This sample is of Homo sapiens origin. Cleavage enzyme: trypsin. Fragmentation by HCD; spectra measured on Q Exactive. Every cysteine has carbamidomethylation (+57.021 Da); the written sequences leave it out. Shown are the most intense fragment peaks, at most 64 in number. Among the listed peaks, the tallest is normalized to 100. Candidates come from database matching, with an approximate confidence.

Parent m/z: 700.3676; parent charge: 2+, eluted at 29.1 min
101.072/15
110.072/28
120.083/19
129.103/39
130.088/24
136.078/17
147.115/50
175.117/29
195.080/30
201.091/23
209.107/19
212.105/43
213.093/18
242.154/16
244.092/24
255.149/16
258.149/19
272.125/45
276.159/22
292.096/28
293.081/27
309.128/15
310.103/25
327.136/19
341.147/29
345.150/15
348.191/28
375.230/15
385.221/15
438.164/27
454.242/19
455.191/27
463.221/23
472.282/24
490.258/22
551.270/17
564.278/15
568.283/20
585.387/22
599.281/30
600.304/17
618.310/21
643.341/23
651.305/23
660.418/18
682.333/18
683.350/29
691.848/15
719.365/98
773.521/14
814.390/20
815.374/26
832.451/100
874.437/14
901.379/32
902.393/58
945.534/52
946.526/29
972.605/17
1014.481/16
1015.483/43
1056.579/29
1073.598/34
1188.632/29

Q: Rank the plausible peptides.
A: NPDQLLTQDVEK (99%)

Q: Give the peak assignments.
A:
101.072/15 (imm(Q))
110.072/28 (?)
120.083/19 (?)
129.103/39 (y1-18)
130.088/24 (y1-17)
136.078/17 (?)
147.115/50 (y1)
175.117/29 (?)
195.080/30 (b2-17)
201.091/23 (?)
209.107/19 (?)
212.105/43 (b2)
213.093/18 (?)
242.154/16 (QL internal)
244.092/24 (?)
255.149/16 (?)
258.149/19 (y2-18)
272.125/45 (?)
276.159/22 (y2)
292.096/28 (?)
293.081/27 (?)
309.128/15 (b3-18)
310.103/25 (b3-17)
327.136/19 (b3)
341.147/29 (PDQ internal)
345.150/15 (?)
348.191/28 (?)
375.230/15 (y3)
385.221/15 (?)
438.164/27 (b4-17)
454.242/19 (?)
455.191/27 (b4)
463.221/23 (?)
472.282/24 (?)
490.258/22 (y4)
551.270/17 (?)
564.278/15 (?)
568.283/20 (b5)
585.387/22 (?)
599.281/30 (?)
600.304/17 (y5-18)
618.310/21 (y5)
643.341/23 (y11^2)
651.305/23 (?)
660.418/18 (?)
682.333/18 (?)
683.350/29 (?)
691.848/15 (parent-17^2)
719.365/98 (y6)
773.521/14 (?)
814.390/20 (?)
815.374/26 (?)
832.451/100 (y7)
874.437/14 (?)
901.379/32 (?)
902.393/58 (?)
945.534/52 (y8)
946.526/29 (?)
972.605/17 (?)
1014.481/16 (?)
1015.483/43 (?)
1056.579/29 (y9-17)
1073.598/34 (y9)
1188.632/29 (y10)

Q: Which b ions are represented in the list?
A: b2, b3, b4 and b5.